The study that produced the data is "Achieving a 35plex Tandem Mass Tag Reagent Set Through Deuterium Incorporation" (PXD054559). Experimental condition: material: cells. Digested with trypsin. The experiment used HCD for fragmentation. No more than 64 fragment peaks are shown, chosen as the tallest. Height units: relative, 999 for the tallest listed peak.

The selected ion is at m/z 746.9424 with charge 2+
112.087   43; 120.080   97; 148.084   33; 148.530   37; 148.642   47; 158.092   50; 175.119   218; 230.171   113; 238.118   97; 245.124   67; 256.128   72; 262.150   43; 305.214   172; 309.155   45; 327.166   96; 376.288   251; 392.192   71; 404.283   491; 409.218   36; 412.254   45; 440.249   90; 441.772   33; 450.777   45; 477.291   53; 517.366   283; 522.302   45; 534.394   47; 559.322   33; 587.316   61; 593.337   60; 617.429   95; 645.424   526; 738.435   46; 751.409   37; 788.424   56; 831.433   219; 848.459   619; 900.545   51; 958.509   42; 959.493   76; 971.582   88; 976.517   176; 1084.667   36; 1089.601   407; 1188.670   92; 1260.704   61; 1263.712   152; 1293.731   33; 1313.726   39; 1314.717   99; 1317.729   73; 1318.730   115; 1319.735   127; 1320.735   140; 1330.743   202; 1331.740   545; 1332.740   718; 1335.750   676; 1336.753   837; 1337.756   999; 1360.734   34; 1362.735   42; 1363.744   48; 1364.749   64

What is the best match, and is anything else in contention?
{"(tmtpro)-VLQPGTALFSR": "99%"}

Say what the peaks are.
112.087 imm. R-NH3; 120.080 imm. F; 158.092 y1-NH3; 175.119 y1; 238.118 int(PGT-H2O); 245.124 y2-NH3; 256.128 int(PGT); 262.150 y2; 305.214 whole tag; 327.166 int(PGTA); 376.288 a1; 392.192 y3-NH3; 404.283 b1; 409.218 y3; 440.249 int(PGTAL); 517.366 b2; 522.302 y4; 587.316 int(PGTALF); 593.337 y5; 617.429 a3; 645.424 b3; 738.435 p-NH3++; 751.409 y7; 831.433 y8-NH3; 848.459 y8; 900.545 b6; 958.509 y9-H2O; 959.493 y9-NH3; 971.582 b7; 976.517 y9; 1084.667 b8; 1089.601 y10